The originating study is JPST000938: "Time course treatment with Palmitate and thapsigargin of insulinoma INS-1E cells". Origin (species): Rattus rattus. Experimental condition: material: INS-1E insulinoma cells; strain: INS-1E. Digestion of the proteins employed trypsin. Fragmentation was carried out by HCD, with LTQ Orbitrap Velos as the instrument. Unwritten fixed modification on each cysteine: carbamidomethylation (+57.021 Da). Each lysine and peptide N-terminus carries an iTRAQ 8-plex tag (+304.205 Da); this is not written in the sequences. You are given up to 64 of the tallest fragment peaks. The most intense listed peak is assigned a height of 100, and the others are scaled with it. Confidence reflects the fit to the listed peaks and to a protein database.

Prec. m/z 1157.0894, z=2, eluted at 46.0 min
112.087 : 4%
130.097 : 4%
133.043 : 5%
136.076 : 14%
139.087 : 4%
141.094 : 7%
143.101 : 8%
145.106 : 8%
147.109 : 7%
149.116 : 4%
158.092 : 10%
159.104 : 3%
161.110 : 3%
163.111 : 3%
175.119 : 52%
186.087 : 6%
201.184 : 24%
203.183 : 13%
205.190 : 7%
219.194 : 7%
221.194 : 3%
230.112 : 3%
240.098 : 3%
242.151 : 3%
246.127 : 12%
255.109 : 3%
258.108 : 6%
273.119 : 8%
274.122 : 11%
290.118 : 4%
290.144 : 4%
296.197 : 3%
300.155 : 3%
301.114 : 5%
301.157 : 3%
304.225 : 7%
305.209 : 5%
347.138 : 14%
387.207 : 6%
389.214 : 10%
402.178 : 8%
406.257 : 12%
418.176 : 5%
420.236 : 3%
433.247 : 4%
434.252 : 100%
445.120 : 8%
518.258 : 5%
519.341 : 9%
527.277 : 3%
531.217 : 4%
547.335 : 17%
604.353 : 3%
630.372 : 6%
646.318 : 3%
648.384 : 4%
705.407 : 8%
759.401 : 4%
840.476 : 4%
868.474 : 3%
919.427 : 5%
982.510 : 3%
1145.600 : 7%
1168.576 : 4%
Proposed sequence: ELTGYNADLICLQEVDR 0.99
Mods: only the fixed ones
Formula: C92[13C]7H161N26[15N]O34S
Calculated monoisotopic mass: 2312.1625 Da
Mass error: +0.7 ppm
Matched intensity: 69%
Cleavages seen: 14 of 16
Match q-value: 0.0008
Protein match: 2',5'-phosphodiesterase 12 (Pde12, Q6AXQ5)
Protein positions: 337-353
Measured neutral mass: 2312.164 Da
Order not fixed by the main ion series: A7-D8
Explained peaks: {"112.087": "imm R-NH3", "133.043": "imm C(cam)", "136.076": "imm Y", "158.092": "y1-NH3", "175.119": "y1", "186.087": "NA internal", "230.112": "QE-CO internal", "240.098": "QE-H2O internal", "242.151": "LQ internal", "246.127": "IC-CO internal", "258.108": "QE internal", "273.119": "y2-NH3", "274.122": "IC internal", "290.144": "y2", "300.155": "ADL internal", "301.114": "NAD internal", "305.209": "whole tag", "387.207": "LIC internal", "389.214": "y3", "402.178": "CLQ internal", "406.257": "a1", "434.252": "b1", "518.258": "y4", "519.341": "a2", "531.217": "CLQE internal", "547.335": "b2", "630.372": "b3-H2O", "646.318": "y5", "648.384": "b3", "705.407": "b4", "759.401": "y6", "840.476": "a5", "868.474": "b5", "919.427": "y7", "982.510": "b6", "1145.600": "y9", "1168.576": "b8"}